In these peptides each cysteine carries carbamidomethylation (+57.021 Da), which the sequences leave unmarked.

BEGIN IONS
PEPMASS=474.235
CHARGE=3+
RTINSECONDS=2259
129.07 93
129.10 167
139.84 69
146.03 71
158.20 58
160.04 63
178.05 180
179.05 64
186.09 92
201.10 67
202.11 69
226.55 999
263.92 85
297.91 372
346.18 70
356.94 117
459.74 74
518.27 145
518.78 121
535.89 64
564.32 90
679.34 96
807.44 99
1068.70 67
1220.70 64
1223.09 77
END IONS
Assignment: AGQEPMKDEIFR, 0.90
PTMs: none
Molecular formula: C61H97N17O20S
Share of listed intensity explained: 15%
Backbone bonds with an ion: 5 of 11
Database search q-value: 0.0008
Specificity: one end was not made by the enzyme
Stretches of unproven order: A1-G2, Q3-E4, P5-M6, E9-R12
Assigned peaks:
  129.07 b2
  518.27 y8++
  564.32 y4
  679.34 y5
  807.44 y6

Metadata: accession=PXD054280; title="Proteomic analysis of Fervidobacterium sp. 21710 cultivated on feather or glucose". Experimental condition: organism: Fervidobacterium sp; strain: DSM 21710; genome: CP126500. The protease used was trypsin. The measurements were made on Orbitrap Exploris 480.